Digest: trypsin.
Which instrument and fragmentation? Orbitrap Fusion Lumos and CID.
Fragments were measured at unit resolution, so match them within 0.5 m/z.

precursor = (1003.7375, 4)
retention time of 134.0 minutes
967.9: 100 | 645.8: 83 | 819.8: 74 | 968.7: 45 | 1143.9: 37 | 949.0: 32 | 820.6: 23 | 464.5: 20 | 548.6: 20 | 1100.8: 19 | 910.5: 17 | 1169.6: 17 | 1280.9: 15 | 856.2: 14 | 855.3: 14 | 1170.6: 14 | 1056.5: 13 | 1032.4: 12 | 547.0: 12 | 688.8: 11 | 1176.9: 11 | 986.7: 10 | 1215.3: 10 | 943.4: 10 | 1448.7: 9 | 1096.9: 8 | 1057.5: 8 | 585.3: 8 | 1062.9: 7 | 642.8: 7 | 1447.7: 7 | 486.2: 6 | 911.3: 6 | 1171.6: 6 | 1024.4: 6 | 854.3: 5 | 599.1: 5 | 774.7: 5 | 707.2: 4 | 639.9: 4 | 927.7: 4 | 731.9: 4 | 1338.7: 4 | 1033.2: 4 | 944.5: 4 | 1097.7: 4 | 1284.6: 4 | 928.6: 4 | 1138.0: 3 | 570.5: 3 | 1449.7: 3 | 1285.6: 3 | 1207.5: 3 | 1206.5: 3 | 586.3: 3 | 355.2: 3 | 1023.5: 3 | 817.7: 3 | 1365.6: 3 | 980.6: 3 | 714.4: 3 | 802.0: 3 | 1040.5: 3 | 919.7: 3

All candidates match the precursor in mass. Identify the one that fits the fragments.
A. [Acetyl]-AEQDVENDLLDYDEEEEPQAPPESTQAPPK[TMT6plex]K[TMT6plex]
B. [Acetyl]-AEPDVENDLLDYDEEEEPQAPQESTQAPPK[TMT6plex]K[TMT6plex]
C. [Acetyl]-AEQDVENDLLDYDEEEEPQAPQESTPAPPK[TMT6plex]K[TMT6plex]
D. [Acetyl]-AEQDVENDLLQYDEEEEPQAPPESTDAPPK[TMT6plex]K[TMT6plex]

Option C.

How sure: secure, 99%
Peak annotations: {"927.7": "y4", "464.5": "y4^2", "548.6": "y6^2", "599.1": "y7^2", "707.2": "y9^2", "819.8": "y11^2", "855.3": "y12^2", "967.9": "y14^2", "1032.4": "y15^2", "688.8": "y15^3", "1096.9": "y16^2", "856.2": "y19^3", "486.2": "b4", "585.3": "b5", "714.4": "b6", "943.4": "b8", "1056.5": "b9", "1169.6": "b10", "1284.6": "b11", "1447.7": "b12", "586.3": "b5 M+1", "944.5": "b8 M+1", "1057.5": "b9 M+1", "1170.6": "b10 M+1", "1285.6": "b11 M+1"}